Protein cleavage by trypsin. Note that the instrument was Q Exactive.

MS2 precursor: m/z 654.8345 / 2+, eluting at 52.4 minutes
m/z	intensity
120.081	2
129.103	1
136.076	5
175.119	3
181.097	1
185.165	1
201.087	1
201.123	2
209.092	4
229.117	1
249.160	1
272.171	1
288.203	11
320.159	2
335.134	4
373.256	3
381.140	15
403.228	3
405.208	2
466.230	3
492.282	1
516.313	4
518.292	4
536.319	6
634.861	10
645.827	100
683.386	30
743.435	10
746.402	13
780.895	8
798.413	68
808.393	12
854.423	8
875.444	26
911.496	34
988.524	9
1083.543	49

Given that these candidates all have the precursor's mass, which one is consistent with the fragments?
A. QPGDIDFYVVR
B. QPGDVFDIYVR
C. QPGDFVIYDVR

Final answer: A, QPGDIDFYVVR.

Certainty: 99%
Fragment ions: y1 (175.119), y3 (373.256), y4 (536.319), y5 (683.386), y6 (798.413), y7 (911.496), y9 (1083.543), b2-NH3 (209.092), b4-NH3 (381.140), parent-H2O++ (645.827), int. DI-CO (201.123), int. DI (229.117), imm. F (120.081), imm. Y (136.076)